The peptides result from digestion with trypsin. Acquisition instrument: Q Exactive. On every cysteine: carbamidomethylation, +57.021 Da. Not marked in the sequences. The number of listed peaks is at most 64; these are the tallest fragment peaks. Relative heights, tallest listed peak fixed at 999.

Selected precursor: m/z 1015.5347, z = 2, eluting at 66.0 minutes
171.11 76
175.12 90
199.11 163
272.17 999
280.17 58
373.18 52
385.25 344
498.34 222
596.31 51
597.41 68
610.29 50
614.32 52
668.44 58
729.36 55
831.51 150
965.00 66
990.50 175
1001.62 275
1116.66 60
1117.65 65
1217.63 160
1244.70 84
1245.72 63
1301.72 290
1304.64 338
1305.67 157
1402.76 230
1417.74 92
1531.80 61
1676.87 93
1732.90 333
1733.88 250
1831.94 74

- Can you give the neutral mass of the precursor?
  First m/z − 1.00728, then × 2: 2029.055 Da.

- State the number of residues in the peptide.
  Its length is 21 residues.

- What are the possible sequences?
  1. TPVGGSETGGADGLYAVLPLR, probability 0.99

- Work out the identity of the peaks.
  175.12: y1
385.25: y3
498.34: y4
597.41: y5
668.44: y6
831.51: y7
1001.62: y9
1116.66: y10
1244.70: y12
1301.72: y13
1402.76: y14
1531.80: y15
1732.90: y18
1831.94: y19
965.00: y20^2
199.11: b2
280.17: b3-H2O
610.29: b7-H2O
171.11: a2

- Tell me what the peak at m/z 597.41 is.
  At m/z 597.41: y5, corresponding to the last 5 residues (VLPLR), charge 1+.